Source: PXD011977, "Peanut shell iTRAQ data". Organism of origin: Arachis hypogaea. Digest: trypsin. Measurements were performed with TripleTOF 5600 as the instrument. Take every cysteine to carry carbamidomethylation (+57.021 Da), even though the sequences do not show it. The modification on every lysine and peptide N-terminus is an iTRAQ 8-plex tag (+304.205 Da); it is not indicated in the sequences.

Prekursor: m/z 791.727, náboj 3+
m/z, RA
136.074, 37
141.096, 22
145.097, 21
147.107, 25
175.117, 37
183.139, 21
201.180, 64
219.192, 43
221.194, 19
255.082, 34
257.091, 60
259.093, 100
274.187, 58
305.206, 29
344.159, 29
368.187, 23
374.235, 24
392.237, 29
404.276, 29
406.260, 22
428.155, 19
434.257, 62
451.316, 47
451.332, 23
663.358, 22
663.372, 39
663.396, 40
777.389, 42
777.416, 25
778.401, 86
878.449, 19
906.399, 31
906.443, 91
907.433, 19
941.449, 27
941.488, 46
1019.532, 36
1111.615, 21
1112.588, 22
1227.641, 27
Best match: ELDDELQDGLYDFLEVR
Estimated confidence: 99%
PTMs: only the fixed ones
Calculated mass: 2372.1690 Da
Source protein: Mitochondrial glycoprotein family protein (Ahy_A09g046680, A0A445BQK8)
Protein positions: 181-197
Neutral mass: 2372.159 Da
Order not fixed by the main ion series: L2-D4, Q7-L10, F13-E15
Assigned peaks:
m/z 175.117: y1
m/z 274.187: y2
m/z 663.372: y5
m/z 778.401: y6
m/z 941.488: y7
m/z 434.257: b1
m/z 777.389: b4
m/z 906.443: b5
m/z 1019.532: b6
m/z 406.260: a1
m/z 136.074: Y immonium